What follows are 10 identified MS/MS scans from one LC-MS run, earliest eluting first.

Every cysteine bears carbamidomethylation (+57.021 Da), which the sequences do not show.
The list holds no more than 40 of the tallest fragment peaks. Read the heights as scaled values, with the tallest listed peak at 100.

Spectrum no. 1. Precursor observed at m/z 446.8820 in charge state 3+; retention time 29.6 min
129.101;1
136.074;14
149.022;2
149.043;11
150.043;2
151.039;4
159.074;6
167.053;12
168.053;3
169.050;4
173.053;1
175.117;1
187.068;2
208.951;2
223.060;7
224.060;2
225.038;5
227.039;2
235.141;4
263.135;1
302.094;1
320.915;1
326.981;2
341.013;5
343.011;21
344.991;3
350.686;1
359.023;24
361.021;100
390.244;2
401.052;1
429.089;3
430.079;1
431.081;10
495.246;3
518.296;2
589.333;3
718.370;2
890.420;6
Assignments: y1 +R (175.117); y3 +SK (390.244); y4 +Q (518.296); y5 +A (589.333); y6 +E (718.370); y8 +GD (890.420); y9++ +V (495.246); b2 +DA (187.068); y6-H2O++ (350.686); a2 (159.074); immonium Y (136.074)
Ranked matches:
- DAYVGDEAQSKR	probable, 90%
Molecular formula: C55H87N17O22; Monoisotopic mass: 1337.6212 Da; Observed mass: 1337.624 Da

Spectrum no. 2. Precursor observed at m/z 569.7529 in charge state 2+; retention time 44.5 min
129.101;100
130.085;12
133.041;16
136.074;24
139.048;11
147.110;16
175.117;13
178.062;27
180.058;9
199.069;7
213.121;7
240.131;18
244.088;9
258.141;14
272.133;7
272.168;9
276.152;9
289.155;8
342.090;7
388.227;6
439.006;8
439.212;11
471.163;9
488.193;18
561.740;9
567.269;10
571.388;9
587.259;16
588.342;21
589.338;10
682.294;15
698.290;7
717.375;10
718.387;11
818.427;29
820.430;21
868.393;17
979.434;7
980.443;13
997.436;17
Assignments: y1 +R (175.117); y2 +N (289.155); y3 +V (388.227); y5 +SL (588.342); y6 +E (717.375); y7 +T (818.427); y2-NH3 (272.133); a1 (133.041)
Ranked matches:
- CCTESLVNR	probable, 95%
Molecular formula: C43H75N15O17S2; Monoisotopic mass: 1137.4907 Da; Observed mass: 1137.491 Da

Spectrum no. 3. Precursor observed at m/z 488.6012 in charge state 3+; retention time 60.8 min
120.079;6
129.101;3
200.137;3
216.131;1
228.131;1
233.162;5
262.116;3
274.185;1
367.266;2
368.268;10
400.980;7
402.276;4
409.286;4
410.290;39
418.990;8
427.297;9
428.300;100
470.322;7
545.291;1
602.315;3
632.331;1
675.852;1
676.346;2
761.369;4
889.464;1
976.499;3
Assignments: y3 +VRK (402.276); y5 +DD (632.331); y6 +E (761.369); y7 +K (889.464); y8 +S (976.499); y9++ +L (545.291); y10++ +N (602.315); y11++ +F (675.852); y1-H2O (129.101); a2 (233.162); immonium F (120.079)
Ranked matches:
- LFNLSKEDDVRK	probable, 90%
Molecular formula: C64H106N18O21; Monoisotopic mass: 1462.7780 Da; Observed mass: 1462.782 Da

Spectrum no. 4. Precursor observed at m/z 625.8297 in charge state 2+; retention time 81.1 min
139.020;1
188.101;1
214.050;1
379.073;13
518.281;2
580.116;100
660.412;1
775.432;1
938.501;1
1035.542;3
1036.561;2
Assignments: y5 (660.412); y6 +D (775.432); y7 +Y (938.501); y8 +P (1035.542); y8++ (518.281); a2 (188.101)
Ranked matches:
- NTPYDFLKPR	probable, 90%
Molecular formula: C58H87N15O16; Monoisotopic mass: 1249.6455 Da; Observed mass: 1249.645 Da

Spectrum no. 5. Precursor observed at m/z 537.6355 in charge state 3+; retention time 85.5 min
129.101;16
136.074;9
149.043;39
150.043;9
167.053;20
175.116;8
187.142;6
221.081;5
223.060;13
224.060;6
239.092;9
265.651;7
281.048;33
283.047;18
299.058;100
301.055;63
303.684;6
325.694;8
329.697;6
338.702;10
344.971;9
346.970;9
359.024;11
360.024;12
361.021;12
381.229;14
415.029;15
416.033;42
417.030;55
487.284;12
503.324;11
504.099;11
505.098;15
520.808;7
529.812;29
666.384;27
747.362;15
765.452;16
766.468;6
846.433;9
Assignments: y1 +R (175.116); y4 +SLK (503.324); y5 +Y (666.384); y6 +V (765.452); b7 (747.362); b8 +V (846.433); immonium Y (136.074)
Ranked matches:
- KTVTAMDVVYSLKR	probable, 90%
Molecular formula: C71H123N19O21S; Monoisotopic mass: 1609.8862 Da; Observed mass: 1609.885 Da

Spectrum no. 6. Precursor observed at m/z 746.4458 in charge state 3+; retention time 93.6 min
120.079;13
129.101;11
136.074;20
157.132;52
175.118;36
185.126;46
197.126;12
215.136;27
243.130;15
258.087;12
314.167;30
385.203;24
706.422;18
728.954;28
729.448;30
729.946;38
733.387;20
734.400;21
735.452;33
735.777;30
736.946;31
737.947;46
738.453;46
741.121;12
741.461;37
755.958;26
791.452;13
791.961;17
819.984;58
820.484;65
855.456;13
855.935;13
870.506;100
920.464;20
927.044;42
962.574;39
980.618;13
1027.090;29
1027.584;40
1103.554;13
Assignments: y1 +R (175.118); y9 (980.618); y12++ +FQR (706.422); y13++ +V (755.958); y15++ +GA (819.984); y16++ +T (870.506); y17++ +L (927.044); y18++ +A (962.574); y19++ +E (1027.090); b2 +AL (185.126); b3 +E (314.167); b4 +A (385.203); a2 (157.132); internal-LT-H2O (197.126); internal-LT (215.136); internal-LE (243.130); immonium F (120.079); y15++ isotope (820.484); y19++ isotope (1027.584)
Ranked matches:
- ALEALTGAVFQRPPLISAVKR	probable, 90%
Molecular formula: C102H173N29O27; Monoisotopic mass: 2236.3056 Da; Observed mass: 2236.316 Da

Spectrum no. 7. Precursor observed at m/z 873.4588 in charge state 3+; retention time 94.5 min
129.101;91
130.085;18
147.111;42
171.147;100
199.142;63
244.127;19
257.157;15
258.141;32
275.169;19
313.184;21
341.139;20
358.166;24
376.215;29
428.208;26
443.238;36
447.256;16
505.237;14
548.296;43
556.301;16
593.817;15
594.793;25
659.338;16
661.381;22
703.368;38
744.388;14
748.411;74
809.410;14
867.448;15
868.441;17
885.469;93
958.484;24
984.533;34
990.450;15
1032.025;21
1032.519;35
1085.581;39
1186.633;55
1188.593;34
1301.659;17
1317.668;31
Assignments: y1 +K (147.111); y2 +Q (275.169); y3 +T (376.215); y4 +A (447.256); y5 +T (548.296); y6 +I (661.381); y7 +S (748.411); y8 +H (885.469); y8++ (443.238); y9 +V (984.533); y10 +T (1085.581); y11 +T (1186.633); y11++ (593.817); b16++ (867.448); y1-H2O (129.101); y1-NH3 (130.085); y2-H2O (257.157); y2-NH3 (258.141); y8-NH3 (868.441); b15-NH3++ (809.410); internal-DK (244.127); internal-NDK (358.166); internal-NDKF (505.237)
Ranked matches:
- VINDKFGIVEGLM[+15.9949]TTVHSITATQK	probable, 90%
Molecular formula: C115H192N30O37S; Monoisotopic mass: 2617.3785 Da; Observed mass: 2617.355 Da

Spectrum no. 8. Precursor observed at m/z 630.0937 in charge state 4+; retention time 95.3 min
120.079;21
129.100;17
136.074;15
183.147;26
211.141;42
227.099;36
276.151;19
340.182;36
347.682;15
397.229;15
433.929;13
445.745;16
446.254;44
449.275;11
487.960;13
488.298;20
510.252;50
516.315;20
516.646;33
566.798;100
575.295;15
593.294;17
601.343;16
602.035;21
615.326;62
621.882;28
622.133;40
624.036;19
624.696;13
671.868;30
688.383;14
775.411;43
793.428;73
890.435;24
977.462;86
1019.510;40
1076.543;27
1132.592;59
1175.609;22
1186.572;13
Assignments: y2 +EK (276.151); y4 +GI (446.254); y5 +E (575.295); y6 +I (688.383); y7 +S (775.411); y8 +D (890.435); y9 +S (977.462); y10 +V (1076.543); y11 +V (1175.609); b6++ (347.682); b7 +V (793.428); b8++ +P (445.745); b9 +E (1019.510); b9++ (510.252); b10 +L (1132.592); b10++ (566.798); b11++ +P (615.326); b12++ +L (671.868); y1-H2O (129.100); internal-LP-CO (183.147); internal-LP (211.141); internal-PE (227.099); internal-PEL (340.182)
Ranked matches:
- GHRIETVPELPLVVSDSIEGIEK	secure, 99%
Molecular formula: C111H185N29O37; Monoisotopic mass: 2516.3486 Da; Observed mass: 2516.346 Da

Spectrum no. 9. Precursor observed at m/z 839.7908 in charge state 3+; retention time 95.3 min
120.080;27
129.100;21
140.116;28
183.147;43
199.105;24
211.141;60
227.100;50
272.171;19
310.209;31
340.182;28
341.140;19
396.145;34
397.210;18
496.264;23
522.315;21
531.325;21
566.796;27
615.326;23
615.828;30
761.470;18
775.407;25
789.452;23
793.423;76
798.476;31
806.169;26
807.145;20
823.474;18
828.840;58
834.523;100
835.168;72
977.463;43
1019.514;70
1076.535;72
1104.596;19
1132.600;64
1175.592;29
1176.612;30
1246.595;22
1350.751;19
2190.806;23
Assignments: y7 (775.407); y9 +SD (977.463); y10 +V (1076.535); y11 +V (1175.592); b7 (793.423); b7++ (397.210); b9 +PE (1019.514); b10 +L (1132.600); b10++ (566.796); b11++ +P (615.326); y1-H2O (129.100); a10 (1104.596); internal-PLV (310.209); internal-PEL (340.182); b11++ isotope (615.828)
Ranked matches:
- GHRIETVPELPLVVSDSIEGIEK	probable, 90%
Molecular formula: C111H185N29O37; Monoisotopic mass: 2516.3486 Da; Observed mass: 2516.351 Da

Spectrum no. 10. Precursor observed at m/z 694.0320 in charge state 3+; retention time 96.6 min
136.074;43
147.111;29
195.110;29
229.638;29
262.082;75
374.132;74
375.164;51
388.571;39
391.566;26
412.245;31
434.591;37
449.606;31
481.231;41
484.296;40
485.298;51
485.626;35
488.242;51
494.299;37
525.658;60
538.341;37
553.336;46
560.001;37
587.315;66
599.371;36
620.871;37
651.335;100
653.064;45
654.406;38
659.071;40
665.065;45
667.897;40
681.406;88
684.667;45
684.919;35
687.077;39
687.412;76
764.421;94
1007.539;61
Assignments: y1 +K (147.111); y4 +YNG (481.231); y6 +GI (651.335); y7 +I (764.421); y10 +GSV (1007.539); b2 +NM[+15.9949] (262.082); b3 +I (375.164); b4 +I (488.242); b5 +V (587.315); internal-PEM[+15.9949] (374.132); immonium Y (136.074)
Ranked matches:
- NM[+15.9949]IIVPEM[+15.9949]IGSVIGIYNGK	probable, 90%
Molecular formula: C92H154N22O28S2; Monoisotopic mass: 2079.0744 Da; Observed mass: 2079.074 Da

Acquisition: Sample details: organism: Nicotiana benthamiana. The digesting enzyme was trypsin. Instrument: Orbitrap Exploris 480; fragmentation: HCD.